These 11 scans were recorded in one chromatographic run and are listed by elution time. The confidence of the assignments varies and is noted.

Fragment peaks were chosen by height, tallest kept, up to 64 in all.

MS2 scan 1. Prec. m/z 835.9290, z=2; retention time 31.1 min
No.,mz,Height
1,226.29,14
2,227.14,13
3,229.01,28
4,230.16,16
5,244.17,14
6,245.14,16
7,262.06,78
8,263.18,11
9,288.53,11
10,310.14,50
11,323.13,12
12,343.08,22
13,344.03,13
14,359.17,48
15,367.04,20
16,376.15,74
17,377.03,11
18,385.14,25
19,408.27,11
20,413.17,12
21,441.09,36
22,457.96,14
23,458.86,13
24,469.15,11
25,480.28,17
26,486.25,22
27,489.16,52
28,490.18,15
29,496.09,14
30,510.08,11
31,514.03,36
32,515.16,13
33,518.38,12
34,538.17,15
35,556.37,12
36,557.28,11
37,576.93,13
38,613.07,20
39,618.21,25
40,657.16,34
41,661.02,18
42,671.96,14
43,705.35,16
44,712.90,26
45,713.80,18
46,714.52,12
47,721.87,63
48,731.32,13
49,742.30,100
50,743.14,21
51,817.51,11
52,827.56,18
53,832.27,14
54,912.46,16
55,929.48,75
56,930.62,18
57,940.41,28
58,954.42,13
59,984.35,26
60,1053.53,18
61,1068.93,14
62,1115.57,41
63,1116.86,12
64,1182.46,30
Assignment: LDEK[+70.0419]GEPTLELNDK (0.90)
Monoisotopic mass: 1669.8410 Da
Precursor error: +1.4 ppm
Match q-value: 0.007
Protein: Glutamine synthetase (glnA, P12425)
Neutral mass: 1669.843 Da
Fragment annotation:
b(2) 229.01
y(2) 262.06
y(3) 376.15
y(3) isotope 377.03
y(4) 489.16
y(4) isotope 490.18
b(4)-H2O 538.17
b(4) 556.37
y(5) 618.21
y(11)(2+) 657.16
y(12)(2+) 721.87
y(6) 731.32
b(6) 742.30
b(6) isotope 743.14
y(7) 832.27
y(8) 929.48
y(8) isotope 930.62
b(8) 940.41
b(9) 1053.53
y(10) 1115.57
b(10) 1182.46

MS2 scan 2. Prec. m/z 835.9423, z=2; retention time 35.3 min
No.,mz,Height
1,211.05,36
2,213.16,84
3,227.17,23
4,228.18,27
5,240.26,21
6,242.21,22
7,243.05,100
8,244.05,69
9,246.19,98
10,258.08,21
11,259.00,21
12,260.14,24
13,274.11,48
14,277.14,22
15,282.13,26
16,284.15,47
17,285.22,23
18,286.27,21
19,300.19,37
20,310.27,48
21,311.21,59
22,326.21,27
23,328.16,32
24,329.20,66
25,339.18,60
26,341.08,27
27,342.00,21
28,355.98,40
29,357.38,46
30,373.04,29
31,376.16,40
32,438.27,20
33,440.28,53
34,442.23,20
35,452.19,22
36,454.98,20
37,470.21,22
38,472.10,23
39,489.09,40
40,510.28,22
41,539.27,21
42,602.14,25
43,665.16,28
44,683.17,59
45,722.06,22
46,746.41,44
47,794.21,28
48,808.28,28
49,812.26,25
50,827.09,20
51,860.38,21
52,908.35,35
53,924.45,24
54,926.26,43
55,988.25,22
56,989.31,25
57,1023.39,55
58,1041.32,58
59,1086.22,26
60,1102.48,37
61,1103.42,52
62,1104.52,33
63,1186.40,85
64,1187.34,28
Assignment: AN[+0.9840]GILVNQNSGIQDVK (0.95)
Monoisotopic mass: 1669.8635 Da
Precursor error: +3.9 ppm
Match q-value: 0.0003
Protein: Putative aliphatic sulfonates-binding protein (ssuA, P40400)
Neutral mass: 1669.870 Da
Fragment annotation:
y(2)-H2O 228.18
y(2) 246.19
a(4) 329.20
b(4)-H2O 339.18
a(5) 442.23
b(5)-H2O 452.19
b(5) 470.21
y(4) 489.09
y(7) 746.41
parent-H2O(2+) 827.09
y(8) 860.38
y(10) 1102.48

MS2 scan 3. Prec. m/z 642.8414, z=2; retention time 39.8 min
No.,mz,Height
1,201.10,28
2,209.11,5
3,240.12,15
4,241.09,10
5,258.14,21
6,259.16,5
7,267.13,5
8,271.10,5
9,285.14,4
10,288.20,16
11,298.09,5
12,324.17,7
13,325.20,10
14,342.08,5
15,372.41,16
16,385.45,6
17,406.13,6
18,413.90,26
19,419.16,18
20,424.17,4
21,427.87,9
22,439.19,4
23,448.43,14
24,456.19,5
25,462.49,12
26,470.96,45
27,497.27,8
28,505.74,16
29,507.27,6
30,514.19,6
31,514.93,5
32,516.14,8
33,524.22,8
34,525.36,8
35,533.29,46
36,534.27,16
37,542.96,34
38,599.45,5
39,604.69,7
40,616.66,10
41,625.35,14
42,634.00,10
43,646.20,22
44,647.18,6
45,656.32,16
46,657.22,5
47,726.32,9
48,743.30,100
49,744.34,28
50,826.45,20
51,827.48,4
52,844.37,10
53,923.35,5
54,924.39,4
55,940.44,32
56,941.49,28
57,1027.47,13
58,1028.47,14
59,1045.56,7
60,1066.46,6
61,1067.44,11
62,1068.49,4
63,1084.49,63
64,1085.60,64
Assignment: SLGSNT[-18.0106]PINMIR (0.55); or SLGS[-18.0106]NTPINMIR (0.30); or something else (0.15)
Protein: Small ribosomal subunit protein uS5 (rpsE, P21467)
Neutral mass: 1283.668 Da
Fragment annotation, taking the likeliest candidate:
b(2) 201.10
b(3)-H2O 240.12
b(3) 258.14
y(2)-NH3 271.10
y(2) 288.20
y(6)(2+) 372.41
y(7)(2+) 413.90
y(3) 419.16
y(8)(2+) 470.96
y(4)-NH3 516.14
b(6)-H2O 524.22
y(4) 533.29
y(4) isotope 534.27
y(10)(2+) 542.96
y(11)(2+) 599.45
parent-H2O(2+) 634.00
y(5) 646.20
y(5) isotope 647.18
y(6)-NH3 726.32
y(6) 743.30
y(6) isotope 744.34
y(7) 826.45
y(7) isotope 827.48
y(8)-NH3 923.35
y(8) 940.44
y(9) 1027.47
y(10)-H2O 1066.46
y(10)-NH3 1067.44
y(10)-NH3 isotope 1068.49
y(10) 1084.49

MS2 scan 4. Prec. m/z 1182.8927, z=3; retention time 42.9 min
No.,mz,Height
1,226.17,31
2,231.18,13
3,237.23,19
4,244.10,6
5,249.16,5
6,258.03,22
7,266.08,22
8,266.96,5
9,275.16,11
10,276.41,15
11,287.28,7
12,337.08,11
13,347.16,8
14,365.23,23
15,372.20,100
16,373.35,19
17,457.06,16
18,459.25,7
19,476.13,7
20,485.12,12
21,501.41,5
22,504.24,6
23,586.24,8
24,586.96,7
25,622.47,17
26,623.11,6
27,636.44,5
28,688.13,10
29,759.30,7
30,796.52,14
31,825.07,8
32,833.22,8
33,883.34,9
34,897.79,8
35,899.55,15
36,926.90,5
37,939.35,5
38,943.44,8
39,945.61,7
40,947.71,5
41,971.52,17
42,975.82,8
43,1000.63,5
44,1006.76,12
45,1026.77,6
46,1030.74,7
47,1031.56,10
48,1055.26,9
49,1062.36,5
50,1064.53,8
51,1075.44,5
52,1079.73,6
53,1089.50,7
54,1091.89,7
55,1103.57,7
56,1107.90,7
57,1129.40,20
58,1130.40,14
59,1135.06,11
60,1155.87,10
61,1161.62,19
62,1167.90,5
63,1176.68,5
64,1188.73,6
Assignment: KHVWAGAGSVNESGHEFMAN[+0.9840]M[+15.9949]PTEEVFTLPQK isolated at M+1 (0.45); or KHVWAGAGSVNESGHEFMANM[+15.9949]PTEEVFTLPQK isolated at M+2 (0.20); or KHVWAGAGSVNESGHEFM[+15.9949]ANMPTEEVFTLPQK isolated at M+2 (0.10); or KHVWAGAGSVN[+0.9840]ESGHEFMANM[+15.9949]PTEEVFTLPQK isolated at M+1 (0.10)
Protein: Aminopeptidase AmpS (ampS, P39762)
Neutral mass: 3545.656 Da (M+1 peak)
Fragment annotation, taking the likeliest candidate:
b(2)-NH3 249.16
y(2)-NH3 258.03
b(2) 266.08
y(2) 275.16
b(4)(2+) 276.41
b(3)-H2O 347.16
b(3) 365.23
y(3) 372.20
y(3) isotope 373.35
y(5) 586.24
b(5) 622.47
y(8)-H2O 943.44
b(11)-H2O 1089.50
b(21)(2+) 1129.40
y(20)(2+) 1155.87

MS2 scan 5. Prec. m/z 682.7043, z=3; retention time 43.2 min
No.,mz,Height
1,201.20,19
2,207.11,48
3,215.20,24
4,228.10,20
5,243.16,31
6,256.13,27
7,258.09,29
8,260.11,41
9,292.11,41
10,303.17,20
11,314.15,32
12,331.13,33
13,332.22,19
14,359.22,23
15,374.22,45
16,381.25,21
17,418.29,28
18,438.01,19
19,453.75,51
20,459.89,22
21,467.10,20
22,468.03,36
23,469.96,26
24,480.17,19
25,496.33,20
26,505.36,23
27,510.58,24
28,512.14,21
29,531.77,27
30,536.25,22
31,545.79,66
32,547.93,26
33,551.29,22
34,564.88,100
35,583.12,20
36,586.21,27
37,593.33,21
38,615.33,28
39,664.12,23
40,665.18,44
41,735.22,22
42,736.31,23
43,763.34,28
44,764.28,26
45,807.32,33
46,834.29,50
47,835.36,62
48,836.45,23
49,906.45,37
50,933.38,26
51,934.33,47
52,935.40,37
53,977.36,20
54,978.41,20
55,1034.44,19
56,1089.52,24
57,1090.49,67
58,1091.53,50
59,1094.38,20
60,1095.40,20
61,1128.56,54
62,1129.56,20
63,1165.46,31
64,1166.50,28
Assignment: none found
Neutral mass: 2045.091 Da

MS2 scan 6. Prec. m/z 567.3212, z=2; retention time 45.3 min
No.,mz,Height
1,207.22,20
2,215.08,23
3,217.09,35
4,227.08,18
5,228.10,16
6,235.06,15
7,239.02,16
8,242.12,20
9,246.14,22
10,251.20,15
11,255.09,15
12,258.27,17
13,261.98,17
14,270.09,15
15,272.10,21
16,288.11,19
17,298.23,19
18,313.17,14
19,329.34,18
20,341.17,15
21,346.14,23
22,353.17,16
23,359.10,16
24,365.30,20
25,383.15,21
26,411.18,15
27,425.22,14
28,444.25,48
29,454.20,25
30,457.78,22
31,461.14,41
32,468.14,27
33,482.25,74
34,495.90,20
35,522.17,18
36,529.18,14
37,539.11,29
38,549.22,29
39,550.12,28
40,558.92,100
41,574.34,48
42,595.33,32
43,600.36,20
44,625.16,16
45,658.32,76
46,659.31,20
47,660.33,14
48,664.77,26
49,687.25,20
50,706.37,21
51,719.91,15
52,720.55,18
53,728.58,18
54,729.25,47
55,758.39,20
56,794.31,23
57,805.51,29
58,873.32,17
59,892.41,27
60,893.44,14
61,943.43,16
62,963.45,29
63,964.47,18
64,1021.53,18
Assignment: GIASFVN[+0.9840]GVLR (0.99)
Monoisotopic mass: 1132.6241 Da
Precursor error: +3.3 ppm
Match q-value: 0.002
Protein: Probable ribosomal RNA small subunit methyltransferase B (rsmB, P94464)
Neutral mass: 1132.628 Da
Fragment annotation:
b(3) 242.12
y(2)-H2O 270.09
y(2) 288.11
y(4) 444.25
y(9)(2+) 482.25
y(6) 658.32
y(6) isotope 659.31
b(8)-H2O 729.25
y(7) 805.51
y(8) 892.41
y(8) isotope 893.44
y(9) 963.45
y(9) isotope 964.47

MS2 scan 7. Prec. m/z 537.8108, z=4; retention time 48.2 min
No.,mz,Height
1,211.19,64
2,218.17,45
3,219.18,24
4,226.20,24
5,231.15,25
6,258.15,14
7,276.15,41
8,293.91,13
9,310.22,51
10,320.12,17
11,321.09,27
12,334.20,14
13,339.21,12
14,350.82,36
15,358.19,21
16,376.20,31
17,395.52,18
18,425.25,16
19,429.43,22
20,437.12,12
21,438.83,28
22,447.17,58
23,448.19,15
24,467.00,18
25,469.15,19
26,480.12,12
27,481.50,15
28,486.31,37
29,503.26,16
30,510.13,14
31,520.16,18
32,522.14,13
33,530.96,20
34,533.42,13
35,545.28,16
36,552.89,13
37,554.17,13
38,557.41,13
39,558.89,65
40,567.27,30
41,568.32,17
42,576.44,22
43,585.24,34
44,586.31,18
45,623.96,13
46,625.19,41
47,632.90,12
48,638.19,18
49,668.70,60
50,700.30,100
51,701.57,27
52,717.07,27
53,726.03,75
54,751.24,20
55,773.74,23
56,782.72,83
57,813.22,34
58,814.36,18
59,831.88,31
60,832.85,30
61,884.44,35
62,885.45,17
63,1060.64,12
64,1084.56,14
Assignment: KFPLVLGGDHSIAIGT[-18.0106]LAGTAK (0.80); or something else (0.20)
Neutral mass: 2147.214 Da
Fragment annotation:
y(2) 218.17
b(2)-H2O 258.15
b(2) 276.15
y(8)(2+) 350.82
y(4)-H2O 358.19
y(4) 376.20
y(5) 447.17
y(5) isotope 448.19
b(4)-NH3 469.15
b(4) 486.31
y(17)(3+) 522.14
b(5)-H2O or b(11)-H2O(2+) 567.27
b(11)(2+) 576.44
b(5) 585.24
b(12)-H2O(2+) 623.96
y(20)(3+) 625.19
b(12)(2+) 632.90
y(14)(2+) or b(13)(2+) 668.70
y(8) 700.30
y(16)(2+) 726.03
y(17)(2+) 782.72
y(9) 813.22
y(9) isotope 814.36
y(18)(2+) 831.88
y(10) 884.44
y(10) isotope 885.45
y(12) 1084.56

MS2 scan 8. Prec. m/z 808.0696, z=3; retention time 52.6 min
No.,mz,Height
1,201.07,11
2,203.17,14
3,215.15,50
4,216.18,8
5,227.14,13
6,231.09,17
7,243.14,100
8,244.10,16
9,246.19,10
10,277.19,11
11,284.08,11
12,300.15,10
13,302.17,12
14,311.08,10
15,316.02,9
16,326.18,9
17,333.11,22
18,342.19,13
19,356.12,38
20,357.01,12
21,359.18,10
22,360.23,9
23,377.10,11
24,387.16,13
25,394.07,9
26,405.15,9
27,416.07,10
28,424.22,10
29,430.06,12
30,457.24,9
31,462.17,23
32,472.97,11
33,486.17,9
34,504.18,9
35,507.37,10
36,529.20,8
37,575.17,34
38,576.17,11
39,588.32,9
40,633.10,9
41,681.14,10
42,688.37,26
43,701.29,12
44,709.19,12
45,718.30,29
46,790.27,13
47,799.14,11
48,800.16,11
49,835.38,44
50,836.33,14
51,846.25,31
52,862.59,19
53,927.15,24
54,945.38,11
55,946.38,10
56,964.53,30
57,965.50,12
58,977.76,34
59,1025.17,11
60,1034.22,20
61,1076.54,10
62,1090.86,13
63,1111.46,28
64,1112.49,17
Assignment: LELLTEEQFNEMVKPEDMVK (0.99)
Monoisotopic mass: 2421.1807 Da
Precursor error: +2.6 ppm
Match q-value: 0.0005
Protein: Fumarate hydratase class II (fumC, P07343)
Neutral mass: 2421.187 Da
Fragment annotation:
a(2) 215.15
b(2) 243.14
y(2) 246.19
b(3) 356.12
b(3) isotope 357.01
y(3)-H2O 359.18
y(3) 377.10
y(14)(3+) 575.17
y(6)-NH3 701.29
y(6) 718.30
y(7) 846.25
y(14)(2+) 862.59
y(15)(2+) 927.15
y(8) 945.38
y(16)(2+) 977.76
y(17)(2+) 1034.22
y(9) 1076.54
y(18)(2+) 1090.86

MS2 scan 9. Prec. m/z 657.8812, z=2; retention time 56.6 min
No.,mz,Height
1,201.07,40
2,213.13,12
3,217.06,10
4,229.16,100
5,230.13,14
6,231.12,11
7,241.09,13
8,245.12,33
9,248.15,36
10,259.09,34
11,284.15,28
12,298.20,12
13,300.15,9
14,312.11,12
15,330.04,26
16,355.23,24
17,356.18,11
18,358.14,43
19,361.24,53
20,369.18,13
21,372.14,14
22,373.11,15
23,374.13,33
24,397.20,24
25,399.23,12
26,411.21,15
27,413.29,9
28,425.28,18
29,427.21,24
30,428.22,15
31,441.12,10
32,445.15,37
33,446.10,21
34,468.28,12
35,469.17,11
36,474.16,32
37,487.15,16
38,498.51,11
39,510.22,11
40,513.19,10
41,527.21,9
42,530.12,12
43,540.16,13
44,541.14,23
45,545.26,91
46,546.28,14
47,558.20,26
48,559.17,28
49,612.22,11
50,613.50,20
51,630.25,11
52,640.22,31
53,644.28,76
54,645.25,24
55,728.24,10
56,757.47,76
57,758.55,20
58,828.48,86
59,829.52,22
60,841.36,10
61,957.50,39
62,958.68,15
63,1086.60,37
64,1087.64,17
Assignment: LDEEALVAILTK (0.99)
Monoisotopic mass: 1313.7442 Da
Precursor error: +2.7 ppm
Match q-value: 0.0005
Protein: ATP-dependent Clp protease ATP-binding subunit ClpX (clpX, P50866)
Neutral mass: 1313.748 Da
Fragment annotation:
a(2) 201.07
b(2) 229.16
y(2) 248.15
a(3) 330.04
b(3) 358.14
y(3) 361.24
y(4) 474.16
b(4) 487.15
a(5) 530.12
b(5)-H2O 540.16
y(5) 545.26
y(5) isotope 546.28
b(5) 558.20
y(6) 644.28
y(6) isotope 645.25
y(7) 757.47
y(7) isotope 758.55
y(8) 828.48
y(8) isotope 829.52
b(8) 841.36
y(9) 957.50
y(9) isotope 958.68
y(10) 1086.60
y(10) isotope 1087.64

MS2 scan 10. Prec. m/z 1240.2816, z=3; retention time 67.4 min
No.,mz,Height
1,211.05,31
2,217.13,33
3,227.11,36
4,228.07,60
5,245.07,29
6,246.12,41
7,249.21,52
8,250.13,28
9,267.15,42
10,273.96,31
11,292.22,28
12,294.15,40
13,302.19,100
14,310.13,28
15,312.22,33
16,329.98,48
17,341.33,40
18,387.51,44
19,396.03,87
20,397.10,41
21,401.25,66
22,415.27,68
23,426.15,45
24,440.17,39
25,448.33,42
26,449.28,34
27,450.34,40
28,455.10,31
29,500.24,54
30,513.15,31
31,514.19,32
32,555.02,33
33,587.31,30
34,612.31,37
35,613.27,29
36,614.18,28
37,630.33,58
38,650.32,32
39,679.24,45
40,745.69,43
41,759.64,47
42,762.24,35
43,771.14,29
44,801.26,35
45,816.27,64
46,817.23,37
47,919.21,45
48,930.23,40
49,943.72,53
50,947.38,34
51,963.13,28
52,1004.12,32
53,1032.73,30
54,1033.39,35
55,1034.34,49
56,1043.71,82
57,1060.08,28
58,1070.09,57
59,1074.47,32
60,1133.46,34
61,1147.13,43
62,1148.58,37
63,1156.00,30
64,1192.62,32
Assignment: EHEAYWMSVLSGELPELDLPLDYARPPVQSFK isolated at M+2 (0.65); or EHEAYWMSVLSGELPELDLPLDYARPPVQ[+0.9840]SFK isolated at M+1 (0.20)
Protein: Surfactin synthase subunit 2 (srfAB, Q04747)
Neutral mass: 3717.823 Da (M+2 peak)
Fragment annotation, taking the likeliest candidate:
b(2) 267.15
y(2) 294.15
b(3) 396.03
b(5) 630.33
b(6) 816.27
b(6) isotope 817.23
y(16)(2+) or b(16)(2+) 930.23
b(7) 947.38
b(8) 1034.34
b(9) 1133.46
y(10) 1192.62

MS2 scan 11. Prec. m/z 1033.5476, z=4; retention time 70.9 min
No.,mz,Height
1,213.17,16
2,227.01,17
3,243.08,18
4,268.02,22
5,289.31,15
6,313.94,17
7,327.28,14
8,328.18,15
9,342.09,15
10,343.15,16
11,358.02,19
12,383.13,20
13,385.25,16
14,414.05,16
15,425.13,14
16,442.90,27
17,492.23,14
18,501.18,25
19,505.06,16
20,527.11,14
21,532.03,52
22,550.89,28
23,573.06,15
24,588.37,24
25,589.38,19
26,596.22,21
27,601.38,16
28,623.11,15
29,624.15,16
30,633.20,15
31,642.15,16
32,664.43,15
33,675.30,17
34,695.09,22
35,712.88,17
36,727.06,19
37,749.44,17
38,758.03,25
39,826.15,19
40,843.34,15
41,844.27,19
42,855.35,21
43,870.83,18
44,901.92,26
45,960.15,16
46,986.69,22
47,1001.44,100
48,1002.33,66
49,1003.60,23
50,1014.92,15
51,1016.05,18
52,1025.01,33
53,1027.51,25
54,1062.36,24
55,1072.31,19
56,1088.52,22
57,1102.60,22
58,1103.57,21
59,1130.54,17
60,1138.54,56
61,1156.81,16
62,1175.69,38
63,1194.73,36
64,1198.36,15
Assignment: RVTGHLLGVEIPNPSM[+15.9949]ISEEVIIVAEDLTPSDTAQLNR isolated at M+1 (0.85); or something else (0.15)
Monoisotopic mass: 4129.1365 Da
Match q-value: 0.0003
Protein: Phosphoenolpyruvate-protein phosphotransferase (ptsI, P08838)
Neutral mass: 4130.161 Da (M+1 peak)
Fragment annotation:
y(2) 289.31
b(4) 414.05
b(10)(2+) 532.03
b(11)(2+) 588.37
y(5) 601.38
b(6) 664.43
y(9) 1001.44
y(9) isotope 1002.33
b(10) 1062.36
b(20)(2+) 1088.52
y(10) 1102.60
b(21)(2+) 1138.54
b(11) 1175.69
b(22)(2+) 1194.73

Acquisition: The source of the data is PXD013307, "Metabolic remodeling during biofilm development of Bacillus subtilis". The sample was prepared from Bacillus subtilis subsp. subtilis NCIB 3610 = ATCC 6051 = DSM 10. Sample details: strain: NCIB 3610; material: pellicle biofilm cells; time: 32 h. Digestion was done with trypsin. Note that fragmentation was by HCD. The fragment scans are low resolution (about ±0.5 m/z).